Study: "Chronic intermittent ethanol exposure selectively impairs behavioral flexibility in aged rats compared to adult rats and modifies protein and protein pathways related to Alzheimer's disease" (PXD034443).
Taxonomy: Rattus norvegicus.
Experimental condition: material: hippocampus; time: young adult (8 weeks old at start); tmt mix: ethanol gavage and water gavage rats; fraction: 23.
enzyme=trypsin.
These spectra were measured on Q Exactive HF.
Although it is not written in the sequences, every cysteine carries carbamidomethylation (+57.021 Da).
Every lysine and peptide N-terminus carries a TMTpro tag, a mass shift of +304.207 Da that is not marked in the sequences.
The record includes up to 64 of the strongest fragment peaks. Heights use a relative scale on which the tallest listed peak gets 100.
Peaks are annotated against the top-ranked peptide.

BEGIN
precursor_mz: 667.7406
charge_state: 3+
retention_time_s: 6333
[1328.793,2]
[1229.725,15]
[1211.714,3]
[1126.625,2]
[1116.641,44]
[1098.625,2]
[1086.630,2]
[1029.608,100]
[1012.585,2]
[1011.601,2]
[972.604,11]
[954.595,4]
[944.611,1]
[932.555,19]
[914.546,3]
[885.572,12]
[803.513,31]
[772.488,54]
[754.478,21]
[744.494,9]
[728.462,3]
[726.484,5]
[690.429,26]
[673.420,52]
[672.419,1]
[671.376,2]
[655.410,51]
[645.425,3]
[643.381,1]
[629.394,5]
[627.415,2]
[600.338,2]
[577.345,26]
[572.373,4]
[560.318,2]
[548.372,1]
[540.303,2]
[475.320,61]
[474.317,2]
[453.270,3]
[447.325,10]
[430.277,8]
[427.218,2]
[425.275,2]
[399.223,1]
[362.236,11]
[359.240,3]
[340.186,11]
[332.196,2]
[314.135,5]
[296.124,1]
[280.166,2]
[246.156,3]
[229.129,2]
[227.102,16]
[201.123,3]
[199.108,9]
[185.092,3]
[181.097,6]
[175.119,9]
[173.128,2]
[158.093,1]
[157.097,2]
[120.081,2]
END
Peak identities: 175.119 y_1 +R; 246.156 y_2 +A; 359.240 y_3 +L; 430.277 y_4 +A; 577.345 y_5 +F; 690.429 y_6 +L; 803.513 y_7 +L; 932.555 y_8 +E; 1029.608 y_9 +P; 1116.641 y_10 +S; 1229.725 y_11 +L; 1328.793 y_12 +V; 362.236 b_1 +G; 475.320 b_2 +I; 572.373 b_3 +P; 673.420 b_4 +T; 772.488 b_5 +V; 885.572 b_6 +L; 972.604 b_7 +S; 158.093 y_1-17; 229.129 y_2-17; 560.318 y_5-17; 914.546 y_8-18; 1011.601 y_9-18; 1012.585 y_9-17; 1098.625 y_10-18; 1211.714 y_11-18; 655.410 b_4-18; 754.478 b_5-18; 954.595 b_7-18; 447.325 a_2; 645.425 a_4; 744.494 a_5; 944.611 a_7; 157.097 int. SP-28; 173.128 int. TV-28; 181.097 int. PT-18; 185.092 int. SP; 199.108 int. PT; 201.123 int. TV; 227.102 int. PE; 296.124 int. SPE-18; 314.135 int. SPE; 332.196 int. LFA; 340.186 int. PEL; 427.218 int. LSPE; 453.270 int. PELL; 600.338 int. PELLF; 671.376 int. PELLFA; 120.081 F immonium
Leading candidate: GIPTVLSPELLFALAR (99%)
Calculated mass: 2000.1995 Da
Precursor mass error: +0.2 ppm
Intensity explained: 96%
Backbone bonds with an ion: 15 of 15
Order not shown by the fragments: none